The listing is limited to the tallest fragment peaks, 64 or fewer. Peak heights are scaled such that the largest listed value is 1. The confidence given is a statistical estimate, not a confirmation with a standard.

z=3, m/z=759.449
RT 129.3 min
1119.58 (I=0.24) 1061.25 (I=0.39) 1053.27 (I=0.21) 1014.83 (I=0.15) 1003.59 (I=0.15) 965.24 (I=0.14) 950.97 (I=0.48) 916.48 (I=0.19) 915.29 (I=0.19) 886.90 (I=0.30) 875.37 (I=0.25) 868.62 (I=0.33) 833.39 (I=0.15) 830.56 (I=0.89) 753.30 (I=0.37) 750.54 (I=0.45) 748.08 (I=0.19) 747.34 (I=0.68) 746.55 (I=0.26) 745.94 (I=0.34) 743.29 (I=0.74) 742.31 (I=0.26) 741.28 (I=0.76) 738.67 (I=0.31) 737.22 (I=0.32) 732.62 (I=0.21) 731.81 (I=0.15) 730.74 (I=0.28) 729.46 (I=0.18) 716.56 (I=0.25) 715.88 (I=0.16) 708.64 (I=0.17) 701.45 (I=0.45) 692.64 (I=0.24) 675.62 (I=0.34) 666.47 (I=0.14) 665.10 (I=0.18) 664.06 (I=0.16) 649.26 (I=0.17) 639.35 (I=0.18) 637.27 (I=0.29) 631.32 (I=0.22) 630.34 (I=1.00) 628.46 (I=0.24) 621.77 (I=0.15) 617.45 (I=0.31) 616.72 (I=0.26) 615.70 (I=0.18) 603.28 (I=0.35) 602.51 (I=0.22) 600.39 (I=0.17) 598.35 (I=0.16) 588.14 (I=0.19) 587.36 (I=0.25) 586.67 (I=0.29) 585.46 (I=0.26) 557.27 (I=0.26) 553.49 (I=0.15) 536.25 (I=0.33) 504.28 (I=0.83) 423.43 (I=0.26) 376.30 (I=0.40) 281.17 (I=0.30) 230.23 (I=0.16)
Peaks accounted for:
376.30: y_1
423.43: b_3 2+
504.28: y_2
536.25: b_5 2+
587.36: b_1
600.39: y_3-NH3
603.28: y_8 2+
617.45: y_3
628.46: b_7-H2O 2+
637.27: b_7 2+
692.64: b_8-H2O 2+
701.45: b_8 2+
716.56: b_2 or y_10 2+
729.46: y_4-NH3
746.55: y_4
830.56: b_10 2+
875.37: y_5
886.90: b_11 2+
950.97: b_12 2+
1003.59: y_6
Candidate peptides:
1. [TMT6plex]-K[TMT6plex]EELLTTQEELQK[TMT6plex]	0.99
PTMs: a TMT 6/10/11-plex tag on the N-terminus, a TMT 6/10/11-plex tag on K1 and a TMT 6/10/11-plex tag on K13; Backbone bonds with an ion: 9 of 12; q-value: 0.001

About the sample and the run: Protease for the digest: trypsin. The fragmentation method was CID, and the measurements were made on Orbitrap Fusion Lumos. Expect fragment mass errors of up to 0.5 m/z.